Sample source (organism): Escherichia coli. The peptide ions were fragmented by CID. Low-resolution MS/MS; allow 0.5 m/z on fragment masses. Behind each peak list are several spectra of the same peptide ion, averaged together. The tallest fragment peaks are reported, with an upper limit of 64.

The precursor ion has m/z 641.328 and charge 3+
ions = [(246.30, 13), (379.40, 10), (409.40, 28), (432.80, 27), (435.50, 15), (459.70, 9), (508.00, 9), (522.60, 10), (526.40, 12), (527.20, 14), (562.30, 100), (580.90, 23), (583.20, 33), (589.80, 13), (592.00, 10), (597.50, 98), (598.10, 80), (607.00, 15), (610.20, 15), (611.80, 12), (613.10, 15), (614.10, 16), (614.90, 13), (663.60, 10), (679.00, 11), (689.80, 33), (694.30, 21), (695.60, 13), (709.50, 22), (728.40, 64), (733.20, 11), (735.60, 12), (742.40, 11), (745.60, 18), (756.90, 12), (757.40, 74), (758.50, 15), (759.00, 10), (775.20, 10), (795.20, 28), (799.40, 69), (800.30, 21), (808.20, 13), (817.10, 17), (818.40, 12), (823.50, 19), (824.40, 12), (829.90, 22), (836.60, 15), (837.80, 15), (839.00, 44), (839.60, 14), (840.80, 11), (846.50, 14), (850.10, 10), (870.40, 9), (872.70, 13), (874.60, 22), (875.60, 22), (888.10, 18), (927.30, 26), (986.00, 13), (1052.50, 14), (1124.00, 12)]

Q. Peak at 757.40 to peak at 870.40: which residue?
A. It works out to 113.00, which fits leucine or isoleucine (L/I) (residue mass 113.08).

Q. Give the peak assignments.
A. 246.30 = y2, 379.40 = y6(2+), 409.40 = y3, 562.30 = y10(2+), 583.20 = b12(2+), 597.50 = y5, 598.10 = y11(2+), 663.60 = b13(2+), 689.80 = y13(2+), 728.40 = b7, 757.40 = y6, 758.50 = y6 13C, 799.40 = b8, 800.30 = b8 13C, 839.00 = b16(2+), 870.40 = y7, 874.60 = b17(2+), 927.30 = y8, 1052.50 = b11

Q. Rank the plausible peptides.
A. LSM(ox)PVALAPVGLC(cam)GMYAR
Conf.: secure

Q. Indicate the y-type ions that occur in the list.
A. y2, y3, y5, y6, y7, y8, y10, y11 and y13.

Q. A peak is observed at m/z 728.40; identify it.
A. That's b7 at m/z 728.40, in other words the first 7 residues (LSMPVAL), charge 1+.